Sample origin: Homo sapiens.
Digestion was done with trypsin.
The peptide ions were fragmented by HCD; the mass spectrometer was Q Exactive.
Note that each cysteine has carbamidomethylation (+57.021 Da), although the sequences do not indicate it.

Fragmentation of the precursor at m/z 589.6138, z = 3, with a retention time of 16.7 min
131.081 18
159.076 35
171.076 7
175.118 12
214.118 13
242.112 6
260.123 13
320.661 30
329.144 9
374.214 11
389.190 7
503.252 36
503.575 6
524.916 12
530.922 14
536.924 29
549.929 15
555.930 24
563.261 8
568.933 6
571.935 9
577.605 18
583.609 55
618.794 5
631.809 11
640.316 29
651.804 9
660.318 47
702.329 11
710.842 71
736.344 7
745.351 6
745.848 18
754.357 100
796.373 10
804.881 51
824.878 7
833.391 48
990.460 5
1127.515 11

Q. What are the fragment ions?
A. y1 = 175.118 | y3 = 374.214 | y4 = 503.252 | y5 = 640.316 | y5²⁺ = 320.661 | y6²⁺ = 389.190 | y11²⁺ = 631.809 | y12²⁺ = 660.318 | y13²⁺ = 710.842 | y14²⁺ = 754.357 | y15²⁺ = 804.881 | y15³⁺ = 536.924 | y16²⁺ = 833.391 | y16³⁺ = 555.930 | b2 = 159.076 | b3 = 260.123 | b11 = 990.460 | b12 = 1127.515 | y12-NH3²⁺ = 651.804 | y13-NH3²⁺ = 702.329 | y14-H2O²⁺ = 745.351 | y14-NH3²⁺ = 745.848 | y15-NH3²⁺ = 796.373 | y16-NH3²⁺ = 824.878 | b3-H2O = 242.112 | b4-H2O = 329.144 | a2 = 131.081 | parent-H2O³⁺ = 583.609

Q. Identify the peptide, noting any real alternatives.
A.
- TGTSTGGRQGSHHEQAR [99%]